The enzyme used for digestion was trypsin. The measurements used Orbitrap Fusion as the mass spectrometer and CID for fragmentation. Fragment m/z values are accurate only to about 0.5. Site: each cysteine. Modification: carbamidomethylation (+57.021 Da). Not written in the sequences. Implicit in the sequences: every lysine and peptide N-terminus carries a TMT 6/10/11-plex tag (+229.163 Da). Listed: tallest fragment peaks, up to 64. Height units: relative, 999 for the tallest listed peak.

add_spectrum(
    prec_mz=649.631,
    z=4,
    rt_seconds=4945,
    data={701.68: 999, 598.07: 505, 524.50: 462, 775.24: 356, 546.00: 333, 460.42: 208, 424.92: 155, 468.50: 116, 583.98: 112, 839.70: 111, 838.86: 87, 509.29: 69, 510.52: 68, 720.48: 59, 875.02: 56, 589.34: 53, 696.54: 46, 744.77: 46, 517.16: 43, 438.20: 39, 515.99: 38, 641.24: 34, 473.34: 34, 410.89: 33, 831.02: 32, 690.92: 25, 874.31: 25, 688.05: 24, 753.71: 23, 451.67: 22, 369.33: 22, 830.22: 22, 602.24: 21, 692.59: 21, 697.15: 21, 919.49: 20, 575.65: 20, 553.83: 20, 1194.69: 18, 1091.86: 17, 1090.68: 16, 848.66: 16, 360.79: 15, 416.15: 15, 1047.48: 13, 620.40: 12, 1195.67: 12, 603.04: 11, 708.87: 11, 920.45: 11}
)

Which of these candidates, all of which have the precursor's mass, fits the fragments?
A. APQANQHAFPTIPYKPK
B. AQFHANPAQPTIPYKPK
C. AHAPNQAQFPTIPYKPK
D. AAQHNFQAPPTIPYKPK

Answer: C, AHAPNQAQFPTIPYKPK. Matches among the b and y ions: 18 for A, 13 for B, 27 for C and 12 for D.

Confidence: 99%
Identified fragments: 424.92 = b6++ | 438.20 = b2 | 460.42 = b7++ | 473.34 = y2 | 509.29 = b3 | 517.16 = y9+++ | 524.50 = b8++ | 546.00 = y5++ | 598.07 = b9++ | 688.05 = b11-H2O++ | 697.15 = b11++ | 701.68 = y8++ | 720.48 = b5 | 753.71 = b12++ | 775.24 = y9++ | 838.86 = y10++ | 919.49 = b7 | 920.45 = b7 13C | 1047.48 = b8 | 1194.69 = b9 | 1195.67 = b9 13C